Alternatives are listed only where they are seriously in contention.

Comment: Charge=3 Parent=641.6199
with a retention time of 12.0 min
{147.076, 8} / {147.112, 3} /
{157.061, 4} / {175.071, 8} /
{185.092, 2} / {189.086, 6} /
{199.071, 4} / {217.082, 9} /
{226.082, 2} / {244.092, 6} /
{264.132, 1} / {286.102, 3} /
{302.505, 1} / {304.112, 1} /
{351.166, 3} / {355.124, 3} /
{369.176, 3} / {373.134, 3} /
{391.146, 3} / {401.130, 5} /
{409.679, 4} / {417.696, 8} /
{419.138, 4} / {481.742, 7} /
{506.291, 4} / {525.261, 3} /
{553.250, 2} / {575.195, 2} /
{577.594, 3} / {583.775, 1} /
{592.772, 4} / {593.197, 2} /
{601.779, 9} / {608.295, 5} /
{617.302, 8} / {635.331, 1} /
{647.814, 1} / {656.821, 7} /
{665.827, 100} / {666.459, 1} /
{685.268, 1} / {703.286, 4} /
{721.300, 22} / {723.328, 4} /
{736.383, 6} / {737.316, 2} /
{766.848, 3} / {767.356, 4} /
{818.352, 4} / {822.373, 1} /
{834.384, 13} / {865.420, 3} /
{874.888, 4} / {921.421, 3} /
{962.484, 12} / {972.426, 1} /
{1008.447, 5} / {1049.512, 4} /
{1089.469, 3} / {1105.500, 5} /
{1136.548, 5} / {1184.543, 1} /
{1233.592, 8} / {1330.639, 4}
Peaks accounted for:
147.076	a2+
147.112	y1+
157.061	b2-H2O+
175.071	b2+
185.092	internal-PS
189.086	internal-SE-CO
199.071	internal-SE-H2O
217.082	internal-SE
244.092	b3-H2O+
286.102	internal-SSE-H2O
304.112	internal-SSE
369.176	internal-PPSS
373.134	b4-H2O+
391.146	b4+
419.138	internal-SESD
481.742	y9++
506.291	y5+
525.261	y10++
575.195	b6-H2O+
593.197	b6+
608.295	y12-H2O++
617.302	y12++
635.331	y6+
656.821	y13-H2O++
665.827	y13++
723.328	y14++
736.383	y7+
766.848	y15++
767.356	y15++ isotope
822.373	y16-H2O++
865.420	y8+
874.888	y17++
962.484	y9+
1049.512	y10+
1136.548	y11+
1233.592	y12+
1330.639	y13+
ID: SSSESDPPSSPETEGSSKK, probability 0.99
Mods: none | Calculated mass: 1921.8389 Da | Mass error: -0.5 ppm | Matched intensity: 70% | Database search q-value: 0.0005 | Precursor neutral mass: 1921.838 Da | Residues whose order the peaks leave open: S3-E4, G15-K18

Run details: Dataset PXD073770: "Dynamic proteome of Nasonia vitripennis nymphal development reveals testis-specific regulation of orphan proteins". The sample was taken from Nasonia vitripennis. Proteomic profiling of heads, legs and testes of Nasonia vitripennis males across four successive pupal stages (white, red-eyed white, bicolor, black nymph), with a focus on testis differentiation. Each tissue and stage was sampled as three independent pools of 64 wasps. Proteolytic enzyme: trypsin. Spectra were acquired on Q Exactive HF.